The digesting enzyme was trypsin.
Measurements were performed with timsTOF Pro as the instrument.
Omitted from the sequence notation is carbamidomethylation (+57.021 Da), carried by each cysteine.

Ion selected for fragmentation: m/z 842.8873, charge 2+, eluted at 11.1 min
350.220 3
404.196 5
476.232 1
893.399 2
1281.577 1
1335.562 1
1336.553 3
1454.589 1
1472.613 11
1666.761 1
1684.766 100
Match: VLHPNCAGEMTAPCK
Est. probability: 0.90
Other candidates: -
Mods: only the fixed ones
Formula: C69H113N21O22S3
Explained intensity: 96%
Backbone bonds with an ion: 4 of 14
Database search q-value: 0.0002
Precursor neutral mass: 1683.760 Da
Stretches of unproven order: V1-L2, P4-A7, G8-A12, P13-K15
Identified fragments: b3 = 350.220, y3 = 404.196, y8 = 893.399, b12 = 1281.577, y12 = 1335.562, y13-H2O = 1454.589, y13 = 1472.613, p = 1684.766